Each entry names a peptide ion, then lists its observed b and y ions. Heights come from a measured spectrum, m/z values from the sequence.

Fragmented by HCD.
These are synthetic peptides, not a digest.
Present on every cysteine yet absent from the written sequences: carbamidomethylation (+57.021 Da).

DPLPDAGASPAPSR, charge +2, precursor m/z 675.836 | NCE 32
> [175.119] 2 "y1"
> [213.087] 50 "b2"
> [262.151] 1 "y2"
> [326.171] 22 "b3"
> [343.185] 1 "y7^2"
> [359.204] 5 "y3"
> [407.214] 1 "y9^2"
> [423.224] 1 "b4"
> [430.241] 1 "y4"
> [513.254] 38 "y11^2"
> [527.294] 22 "y5"
> [538.251] 1 "b5"
> [569.796] 5 "y12^2"
> [609.288] 2 "b6"
> [614.326] 17 "y6"
> [618.323] 1 "y13^2"
> [666.309] 1 "b7"
> [685.363] 6 "y7"
> [737.346] 1 "b8"
> [742.384] 21 "y8"
> [813.421] 30 "y9"
> [824.378] 1 "b9"
> [928.448] 15 "y10"
> [992.468] 1 "b11"
> [1025.501] 100 "y11"
> [1138.585] 5 "y12"

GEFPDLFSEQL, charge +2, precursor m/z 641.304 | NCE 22
> [132.102] 98 "y1"
> [187.071] 20 "b2"
> [260.160] 40 "y2"
> [334.140] 45 "b3"
> [476.235] 67 "y4"
> [623.304] 69 "y5"
> [659.304] 86 "b6"
> [806.372] 100 "b7"
> [948.467] 100 "y8"
> [1022.447] 30 "b9"
> [1150.505] 37 "b10"

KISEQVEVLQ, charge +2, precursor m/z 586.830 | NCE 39
> [147.076] 100 "y1"
> [242.186] 2 "b2"
> [260.160] 31 "y2"
> [293.663] 2 "b5^2"
> [329.218] 2 "b3"
> [343.198] 1 "b6^2"
> [359.229] 1 "y3"
> [407.719] 1 "b7^2"
> [457.253] 1 "b8^2"
> [458.261] 2 "b4"
> [586.320] 11 "b5"
> [685.388] 11 "b6"
> [814.430] 23 "b7"
> [913.499] 10 "b8"
> [1026.583] 1 "b9"